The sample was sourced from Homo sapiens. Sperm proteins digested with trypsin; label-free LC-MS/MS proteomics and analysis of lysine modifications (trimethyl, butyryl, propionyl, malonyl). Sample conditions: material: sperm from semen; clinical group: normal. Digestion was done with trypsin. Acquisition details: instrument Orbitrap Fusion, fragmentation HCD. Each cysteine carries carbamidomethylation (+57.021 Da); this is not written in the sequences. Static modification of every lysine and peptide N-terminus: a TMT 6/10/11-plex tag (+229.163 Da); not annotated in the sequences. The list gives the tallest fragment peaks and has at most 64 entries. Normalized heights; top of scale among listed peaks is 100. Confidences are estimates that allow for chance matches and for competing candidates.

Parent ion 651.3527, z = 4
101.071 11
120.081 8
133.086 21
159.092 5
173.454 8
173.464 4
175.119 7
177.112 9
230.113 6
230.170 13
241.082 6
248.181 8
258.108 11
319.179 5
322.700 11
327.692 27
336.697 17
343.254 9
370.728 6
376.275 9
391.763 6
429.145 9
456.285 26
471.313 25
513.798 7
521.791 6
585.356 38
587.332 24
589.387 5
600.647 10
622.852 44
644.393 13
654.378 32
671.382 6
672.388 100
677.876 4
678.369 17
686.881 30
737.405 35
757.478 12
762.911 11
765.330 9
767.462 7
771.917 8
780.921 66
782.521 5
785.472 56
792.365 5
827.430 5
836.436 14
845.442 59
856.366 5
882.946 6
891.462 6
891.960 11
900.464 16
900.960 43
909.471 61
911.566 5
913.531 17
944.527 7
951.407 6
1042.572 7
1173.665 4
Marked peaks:
| m/z | ion |
|---|---|
| 175.119 | y1 +R |
| 782.521 | y4 +HLK |
| 391.763 | y4²⁺ |
| 911.566 | y5 +E |
| 456.285 | y5²⁺ |
| 513.798 | y6²⁺ +D |
| 1173.665 | y7 +F |
| 587.332 | y7²⁺ |
| 622.852 | y8²⁺ +A |
| 686.881 | y9²⁺ +Q |
| 737.405 | y10²⁺ +T |
| 780.921 | y11²⁺ +S |
| 845.442 | y12²⁺ +E |
| 909.471 | y13²⁺ +Q |
| 343.254 | b1 +L |
| 471.313 | b2 +Q |
| 585.356 | b3 +N |
| 672.388 | b4 +S |
| 785.472 | b5 +I |
| 913.531 | b6 +Q |
| 1042.572 | b7 +E |
| 677.876 | y9-H2O²⁺ |
| 678.369 | y9-NH3²⁺ |
| 771.917 | y11-H2O²⁺ |
| 836.436 | y12-H2O²⁺ |
| 900.464 | y13-H2O²⁺ |
| 900.960 | y13-NH3²⁺ |
| 654.378 | b4-H2O |
| 767.462 | b5-H2O |
| 644.393 | a4 |
| 757.478 | a5 |
| 230.113 | internal TQ |
| 258.108 | internal QE |
| 101.071 | imm Q |
| 120.081 | imm F |
| 230.170 | tag ion |
Match: LQNSIQESTQAFDEHLKR
Estimated probability: 0.99
Molecular formula: C107[13C]8H186N30[15N]2O36
Calculated mass: 2601.3917 Da
Error: -3.8 ppm
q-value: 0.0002
Observed mass: 2601.382 Da